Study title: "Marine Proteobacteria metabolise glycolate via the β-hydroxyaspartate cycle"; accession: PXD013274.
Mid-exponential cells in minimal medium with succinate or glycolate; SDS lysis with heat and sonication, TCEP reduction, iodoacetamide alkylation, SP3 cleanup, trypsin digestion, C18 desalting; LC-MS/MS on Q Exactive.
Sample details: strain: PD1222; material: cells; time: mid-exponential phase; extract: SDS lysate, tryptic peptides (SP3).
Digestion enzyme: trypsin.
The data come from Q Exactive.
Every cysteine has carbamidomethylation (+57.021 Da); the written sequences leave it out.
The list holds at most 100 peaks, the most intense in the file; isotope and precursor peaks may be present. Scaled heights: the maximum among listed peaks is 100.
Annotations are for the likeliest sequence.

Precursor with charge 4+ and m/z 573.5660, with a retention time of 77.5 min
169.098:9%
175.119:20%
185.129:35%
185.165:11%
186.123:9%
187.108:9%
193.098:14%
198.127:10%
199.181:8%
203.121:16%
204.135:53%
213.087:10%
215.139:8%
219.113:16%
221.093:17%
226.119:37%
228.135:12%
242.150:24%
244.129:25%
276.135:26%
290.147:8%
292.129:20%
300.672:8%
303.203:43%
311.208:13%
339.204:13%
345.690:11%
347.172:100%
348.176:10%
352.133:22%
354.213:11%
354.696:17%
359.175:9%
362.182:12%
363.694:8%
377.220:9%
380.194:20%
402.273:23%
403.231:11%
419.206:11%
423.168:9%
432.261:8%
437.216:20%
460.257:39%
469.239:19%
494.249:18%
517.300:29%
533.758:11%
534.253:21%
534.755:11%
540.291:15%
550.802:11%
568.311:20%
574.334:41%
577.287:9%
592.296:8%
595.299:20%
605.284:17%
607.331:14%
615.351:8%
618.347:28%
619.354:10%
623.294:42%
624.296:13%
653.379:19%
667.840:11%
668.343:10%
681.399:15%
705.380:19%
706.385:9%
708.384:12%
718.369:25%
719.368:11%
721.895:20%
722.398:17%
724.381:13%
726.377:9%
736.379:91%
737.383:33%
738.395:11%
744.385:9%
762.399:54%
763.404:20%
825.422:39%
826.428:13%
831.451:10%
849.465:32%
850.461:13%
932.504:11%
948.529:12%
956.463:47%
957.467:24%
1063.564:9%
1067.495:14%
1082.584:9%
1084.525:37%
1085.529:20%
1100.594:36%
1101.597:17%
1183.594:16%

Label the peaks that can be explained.
- y2-H2O, 186.12
- y2-NH3, 187.11
- y2, 204.14
- a2, 215.14
- b4++, 219.11
- int(PAG), 226.12
- int(GIG), 228.14
- y6-H2O++, 300.67
- y3, 303.20
- int(PAGI), 339.20
- int(KPAG), 354.21
- b3-H2O, 362.18
- b3, 380.19
- y4, 402.27
- b4-H2O, 419.21
- b4, 437.22
- int(IHGW), 494.25
- y5, 517.30
- y12++, 550.80
- a5, 595.30
- b5-H2O, 605.28
- y6, 618.35
- y6 isotope, 619.35
- b5, 623.29
- b5 isotope, 624.30
- y7, 705.38
- y7 isotope, 706.39
- a6, 708.38
- b6-H2O, 718.37
- b6-H2O isotope, 719.37
- y15++, 721.90
- y15++ isotope, 722.40
- b6, 736.38
- b6 isotope, 737.38
- y8-H2O, 744.39
- y8, 762.40
- y8 isotope, 763.40
- b7-H2O, 831.45
- b7, 849.47
- y10, 932.50
- b8, 948.53
- b9, 1063.56
- y12-H2O, 1082.58
- y12, 1100.59
- y12 isotope, 1101.60

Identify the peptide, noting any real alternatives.
1. EIHGWLIVDKPAGIGSTDVVGK [0.99]
Probably mixed in: IAGYMVQMGDLHLDR [z=3] - y1 175.12, b2 185.13, b3 242.15, y2 290.15, y3 403.23, y4 540.29, y5 653.38, y7 825.42, y8 956.46, y9 1084.53, y10 1183.59